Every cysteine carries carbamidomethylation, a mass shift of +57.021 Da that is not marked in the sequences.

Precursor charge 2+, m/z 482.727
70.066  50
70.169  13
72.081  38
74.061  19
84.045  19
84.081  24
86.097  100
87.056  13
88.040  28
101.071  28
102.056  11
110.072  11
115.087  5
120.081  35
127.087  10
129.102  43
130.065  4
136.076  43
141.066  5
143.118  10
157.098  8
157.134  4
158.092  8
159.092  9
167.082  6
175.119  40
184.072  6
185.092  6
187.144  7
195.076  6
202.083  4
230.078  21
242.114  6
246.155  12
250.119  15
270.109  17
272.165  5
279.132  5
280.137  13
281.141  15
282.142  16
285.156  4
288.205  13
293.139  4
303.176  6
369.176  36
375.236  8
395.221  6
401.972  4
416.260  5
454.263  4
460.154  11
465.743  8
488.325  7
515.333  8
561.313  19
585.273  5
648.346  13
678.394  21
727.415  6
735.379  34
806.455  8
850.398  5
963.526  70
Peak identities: 175.119 (y1 +R), 288.205 (y2 +L), 375.236 (y3 +S), 561.313 (y4 +W), 648.346 (y5 +S), 735.379 (y6 +S), 850.398 (y7 +D), 230.078 (b2 +ND), 158.092 (y1-NH3), 87.056 (a1), 202.083 (a2), 86.097 (imm(L/I)), 88.040 (imm(D)), 159.092 (imm(W))
Matches:
  NDSSWSLR, 0.99
Modified residues: none
Elemental formula: C40H61N13O15
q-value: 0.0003
Measured neutral mass: 963.439 Da
Order taken from the database: none

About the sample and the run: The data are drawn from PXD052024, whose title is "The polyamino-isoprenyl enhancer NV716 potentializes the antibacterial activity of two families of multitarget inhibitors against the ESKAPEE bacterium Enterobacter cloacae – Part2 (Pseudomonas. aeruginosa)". Derived from Pseudomonas aeruginosa BWHPSA046. Target proteins of the cyclophostin/cyclipostin analog inhibitor probe CyC32yne were captured from a total lysate of Pseudomonas aeruginosa PAO1 by click-chemistry activity-based protein profiling. Probe-treated lysate was compared with a DMSO control lysate by label-free proteomics. The sample: strain: PAO1; material: total cell lysate; extract: streptavidin enrichment of desthiobiotin-clicked proteins. The sample was digested using trypsin. Which instrument? Q Exactive Plus. These are deconvoluted peaks, so an ion of higher charge, the precursor included, can appear at its 1+ m/z.